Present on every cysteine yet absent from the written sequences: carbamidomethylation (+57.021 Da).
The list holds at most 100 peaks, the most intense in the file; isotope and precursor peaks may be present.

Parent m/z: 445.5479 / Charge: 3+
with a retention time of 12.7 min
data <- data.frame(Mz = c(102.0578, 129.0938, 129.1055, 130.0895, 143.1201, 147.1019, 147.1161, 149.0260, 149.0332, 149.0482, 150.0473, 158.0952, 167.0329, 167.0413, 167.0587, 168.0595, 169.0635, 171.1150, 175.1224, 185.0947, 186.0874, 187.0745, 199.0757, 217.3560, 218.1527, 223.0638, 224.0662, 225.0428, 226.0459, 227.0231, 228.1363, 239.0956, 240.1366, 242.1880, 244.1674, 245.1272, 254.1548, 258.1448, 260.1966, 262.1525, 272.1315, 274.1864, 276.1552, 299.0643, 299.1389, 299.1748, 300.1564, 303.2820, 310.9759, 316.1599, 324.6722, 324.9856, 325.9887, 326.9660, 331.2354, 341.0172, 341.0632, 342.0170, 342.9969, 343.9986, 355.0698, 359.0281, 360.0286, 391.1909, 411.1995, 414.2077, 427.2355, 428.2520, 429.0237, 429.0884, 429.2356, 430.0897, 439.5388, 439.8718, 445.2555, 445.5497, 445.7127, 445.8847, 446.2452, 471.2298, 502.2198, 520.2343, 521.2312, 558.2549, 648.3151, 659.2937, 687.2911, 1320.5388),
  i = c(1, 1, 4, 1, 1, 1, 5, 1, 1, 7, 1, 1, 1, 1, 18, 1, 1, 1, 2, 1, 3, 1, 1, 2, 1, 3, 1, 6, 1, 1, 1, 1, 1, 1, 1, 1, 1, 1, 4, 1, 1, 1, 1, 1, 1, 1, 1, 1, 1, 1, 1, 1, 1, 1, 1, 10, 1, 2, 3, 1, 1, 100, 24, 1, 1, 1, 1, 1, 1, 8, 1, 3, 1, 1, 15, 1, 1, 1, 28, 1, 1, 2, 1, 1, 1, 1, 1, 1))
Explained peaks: 175.1224 y1 +R, 262.1525 y2 +S, 391.1909 y3 +E, 520.2343 y4 +E, 324.6722 y5^2 +K, 414.2077 b4, 471.2298 b5 +G, 558.2549 b6 +S, 158.0952 y1-NH3, 245.1272 y2-NH3, 502.2198 y4-H2O, 316.1599 y5-NH3^2, 439.5388 parent-H2O^3, 439.8718 parent-NH3^3, 445.5497 parent^3, 445.8847 parent^3 M+1
Peptide call: GRAEGSEKEESR, probability 60%; alternatively another sequence or form, probability 40%
Measured neutral mass: 1333.622 Da

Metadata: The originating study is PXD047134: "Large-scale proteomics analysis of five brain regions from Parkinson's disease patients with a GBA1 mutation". Organism of origin: Homo sapiens. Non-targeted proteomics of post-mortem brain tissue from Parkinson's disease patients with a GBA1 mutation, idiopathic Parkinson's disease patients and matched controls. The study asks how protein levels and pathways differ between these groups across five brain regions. Sample conditions: material: brain tissue; clinical group: idiopathic Parkinson's disease. Proteolysis was carried out with trypsin. Spectra were recorded on Q Exactive HF using HCD fragmentation.